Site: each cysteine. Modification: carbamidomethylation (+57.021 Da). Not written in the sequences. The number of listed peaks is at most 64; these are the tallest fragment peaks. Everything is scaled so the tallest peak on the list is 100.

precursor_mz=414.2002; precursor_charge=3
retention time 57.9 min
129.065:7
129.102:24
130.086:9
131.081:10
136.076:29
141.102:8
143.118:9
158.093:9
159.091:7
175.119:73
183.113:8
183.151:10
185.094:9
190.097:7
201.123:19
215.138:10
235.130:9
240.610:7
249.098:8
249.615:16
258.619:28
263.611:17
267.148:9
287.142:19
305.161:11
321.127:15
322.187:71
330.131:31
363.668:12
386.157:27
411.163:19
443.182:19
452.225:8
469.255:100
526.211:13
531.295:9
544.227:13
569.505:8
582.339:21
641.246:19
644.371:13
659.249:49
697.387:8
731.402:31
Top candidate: (pyro)-QHHGTDLFFR
ID confidence: 99%
Also possible: nothing close
Mods: cyclisation to pyroglutamate on the N-terminus
Elemental formula: C57H77N17O15
Precursor error: +0.2 ppm
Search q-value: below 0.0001
Species: Cupriavidus metallidurans
Precursor neutral mass: 1239.579 Da
Order not fixed by the main ion series: Q1-H2
Fragment assignments:
129.065:7 none
129.102:24 none
130.086:9 none
131.081:10 none
136.076:29 none
141.102:8 none
143.118:9 none
158.093:9 y_1-NH3
159.091:7 none
175.119:73 y_1
183.113:8 none
183.151:10 none
185.094:9 none
190.097:7 none
201.123:19 none
215.138:10 none
235.130:9 y_3^2
240.610:7 none
249.098:8 b_2
249.615:16 none
258.619:28 none
263.611:17 b_5-H2O^2
267.148:9 none
287.142:19 none
305.161:11 y_2-NH3
321.127:15 b_6-H2O^2
322.187:71 y_2
330.131:31 b_6^2
363.668:12 none
386.157:27 b_3
411.163:19 internal HGTD
443.182:19 b_4
452.225:8 y_3-NH3
469.255:100 y_3
526.211:13 b_5-H2O
531.295:9 none
544.227:13 b_5
569.505:8 none
582.339:21 y_4
641.246:19 b_6-H2O
644.371:13 none
659.249:49 b_6
697.387:8 none
731.402:31 none

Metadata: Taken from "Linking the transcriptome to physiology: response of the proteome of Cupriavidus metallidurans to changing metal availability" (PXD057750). Sample organism: Cupriavidus metallidurans CH34. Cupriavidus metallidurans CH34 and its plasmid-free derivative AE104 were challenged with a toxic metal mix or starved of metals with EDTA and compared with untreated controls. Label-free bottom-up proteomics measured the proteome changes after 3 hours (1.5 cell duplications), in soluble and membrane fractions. Experimental condition: medium: Tris-buffered mineral salt medium with sodium gluconate. Protease for the digest: trypsin. Fragmentation was carried out by HCD, with Orbitrap Exploris 480 as the instrument.